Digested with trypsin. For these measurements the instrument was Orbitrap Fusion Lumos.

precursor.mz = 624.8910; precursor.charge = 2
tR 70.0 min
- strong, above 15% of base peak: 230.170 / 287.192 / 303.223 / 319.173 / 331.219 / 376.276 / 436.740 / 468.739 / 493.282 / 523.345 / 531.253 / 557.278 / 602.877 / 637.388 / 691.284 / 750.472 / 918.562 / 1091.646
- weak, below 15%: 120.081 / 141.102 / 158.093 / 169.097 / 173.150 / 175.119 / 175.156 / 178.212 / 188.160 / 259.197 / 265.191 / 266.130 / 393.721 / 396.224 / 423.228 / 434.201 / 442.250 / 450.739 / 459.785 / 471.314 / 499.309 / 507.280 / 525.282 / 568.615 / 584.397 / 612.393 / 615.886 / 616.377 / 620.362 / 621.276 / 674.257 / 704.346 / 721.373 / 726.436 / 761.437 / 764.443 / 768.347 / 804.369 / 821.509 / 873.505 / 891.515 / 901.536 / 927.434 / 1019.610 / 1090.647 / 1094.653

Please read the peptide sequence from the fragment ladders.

In neutral form, the 2+ precursor at m/z 624.8910 has a mass of 1247.767 Da.

From a start of water plus a proton (19.018), the y ions read from the C-terminal end:
y1 376.276: +357.258 = K(+229.16)
y2 523.345: +147.069 = F
y3 637.388: +114.043 = N
y4 750.472: +113.084 = L/I
y5 821.509: +71.037 = A
y6 918.562: +97.053 = P
From: last y ion; to: whole peptide (MH+); difference: 330.21 = T with the terminal +229.16

b-ion ladder, read starting at the N-terminus, from a single proton (1.007):
b1 331.219: +330.212 = T with the terminal +229.16
b3 499.309: +168.090 = a gap consistent with A + P
b4 612.393: +113.084 = L/I
b5 726.436: +114.043 = N
b6 873.505: +147.069 = F
Remainder from the last b ion to MH+ minus water: 357.26 = K(+229.16)

Peptide matched to the spectrum: [TMT6plex]-TPAINFK[TMT6plex], computed mass 1247.764 Da. These steps cannot tell L from I.

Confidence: 0.99
Annotation:
| m/z | ion |
|---|---|
| 376.28 | y1 |
| 523.35 | y2 |
| 637.39 | y3 |
| 750.47 | y4 |
| 821.51 | y5 |
| 918.56 | y6 |
| 459.79 | y6++ |
| 331.22 | b1 |
| 499.31 | b3 |
| 612.39 | b4 |
| 726.44 | b5 |
| 873.51 | b6 |
| 620.36 | y3-NH3 |
| 901.54 | y6-NH3 |
| 303.22 | a1 |
| 471.31 | a3 |
| 584.40 | a4 |
| 615.89 | parent-H2O++ |
| 616.38 | parent-NH3++ |
| 396.22 | int(PAIN) |
| 120.08 | immonium F |
| 230.17 | tag ion |